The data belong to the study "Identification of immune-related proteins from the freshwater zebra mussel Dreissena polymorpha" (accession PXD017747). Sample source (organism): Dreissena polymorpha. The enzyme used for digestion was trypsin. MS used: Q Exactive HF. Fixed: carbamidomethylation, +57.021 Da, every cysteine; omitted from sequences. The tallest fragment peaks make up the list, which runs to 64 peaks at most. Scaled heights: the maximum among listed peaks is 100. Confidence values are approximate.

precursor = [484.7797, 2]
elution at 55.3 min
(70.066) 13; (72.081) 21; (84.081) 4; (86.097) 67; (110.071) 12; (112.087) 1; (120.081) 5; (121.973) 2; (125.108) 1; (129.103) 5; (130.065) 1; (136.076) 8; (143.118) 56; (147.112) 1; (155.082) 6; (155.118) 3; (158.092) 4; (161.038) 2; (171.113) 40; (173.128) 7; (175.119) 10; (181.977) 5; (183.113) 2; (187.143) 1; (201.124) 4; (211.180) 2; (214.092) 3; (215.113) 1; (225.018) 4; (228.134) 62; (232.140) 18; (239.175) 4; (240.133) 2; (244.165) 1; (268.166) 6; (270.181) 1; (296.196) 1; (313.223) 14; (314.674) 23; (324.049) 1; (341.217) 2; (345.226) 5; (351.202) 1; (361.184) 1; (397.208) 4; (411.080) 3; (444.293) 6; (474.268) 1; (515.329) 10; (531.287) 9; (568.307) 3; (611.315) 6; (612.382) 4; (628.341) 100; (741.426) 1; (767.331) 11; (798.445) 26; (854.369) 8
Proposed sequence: AVGLPGLEGR
Confidence: high
Chemical formula: C42H73N13O13
Precursor error: -0.2 ppm
Share of listed intensity explained: 79%
Backbone bonds with an ion: 8 of 9
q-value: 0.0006
Taxon: Dreissena polymorpha
Measured neutral mass: 967.545 Da
Termini: one end was not made by the enzyme
Matched peaks:
| m/z | ion |
|---|---|
| 70.07 | immonium P |
| 72.08 | immonium V |
| 86.10 | immonium L/I |
| 112.09 | immonium R-NH3 |
| 143.12 | a2+ |
| 155.08 | int. PG |
| 158.09 | y1-NH3+ |
| 171.11 | b2+ |
| 175.12 | y1+ |
| 215.11 | y2-NH3+ |
| 228.13 | b3+ |
| 232.14 | y2+ |
| 268.17 | int. GLP |
| 270.18 | int. VGL |
| 313.22 | a4+ |
| 314.67 | y6++ |
| 341.22 | b4+ |
| 361.18 | y3+ |
| 397.21 | int. PGLE |
| 474.27 | y4+ |
| 531.29 | y5+ |
| 611.32 | y6-NH3+ |
| 628.34 | y6+ |
| 741.43 | y7+ |
| 798.45 | y8+ |